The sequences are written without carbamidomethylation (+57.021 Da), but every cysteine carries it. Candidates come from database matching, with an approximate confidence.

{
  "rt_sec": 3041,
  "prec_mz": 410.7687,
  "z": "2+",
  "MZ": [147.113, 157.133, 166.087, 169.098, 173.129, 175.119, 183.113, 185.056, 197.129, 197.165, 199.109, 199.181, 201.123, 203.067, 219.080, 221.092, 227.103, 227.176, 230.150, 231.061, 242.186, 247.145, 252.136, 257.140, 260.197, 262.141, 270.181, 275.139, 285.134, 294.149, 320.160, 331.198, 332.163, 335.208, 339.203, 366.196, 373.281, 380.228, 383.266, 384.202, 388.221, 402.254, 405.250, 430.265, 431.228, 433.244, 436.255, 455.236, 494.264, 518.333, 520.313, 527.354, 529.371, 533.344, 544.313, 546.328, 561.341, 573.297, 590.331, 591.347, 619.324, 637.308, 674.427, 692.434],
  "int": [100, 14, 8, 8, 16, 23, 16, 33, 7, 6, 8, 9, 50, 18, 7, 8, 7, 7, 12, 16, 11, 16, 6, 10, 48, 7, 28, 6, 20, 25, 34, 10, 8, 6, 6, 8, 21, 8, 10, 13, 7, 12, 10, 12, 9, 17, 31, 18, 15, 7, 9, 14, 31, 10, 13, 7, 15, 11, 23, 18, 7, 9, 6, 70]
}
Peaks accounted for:
147.113: y1 +K
260.197: y2 +L
373.281: y3 +L
529.371: y5 +GV
692.434: y6 +Y
561.341: b5
674.427: b6 +L
242.186: y2-18
275.139: b2-17
332.163: b3-17
431.228: b4-17
544.313: b5-17
533.344: a5
402.254: p-17(2+)
270.181: internal GVL
320.160: internal YGV
383.266: internal GVLL
433.244: internal YGVL
Call: KYGVLLK, probability 95%
Modifications: none
Calculated monoisotopic mass: 819.5218 Da
Intensity explained: 43%
Taxon: Rattus norvegicus
Observed mass: 819.523 Da

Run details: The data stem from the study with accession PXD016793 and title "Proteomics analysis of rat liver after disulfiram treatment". The origin of the sample is Rattus norvegicus. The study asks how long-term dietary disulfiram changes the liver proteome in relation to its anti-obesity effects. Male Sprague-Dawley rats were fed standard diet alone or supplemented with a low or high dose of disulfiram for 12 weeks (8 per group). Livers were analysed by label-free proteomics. The sample: strain: Sprague-Dawley; material: liver; treatment: none (standard diet alone); dose: 0 mg/kg body weight; medium: standard diet; time: 12 weeks. The enzyme used for digestion was trypsin. For these measurements the instrument was Q Exactive and fragmentation was done by HCD.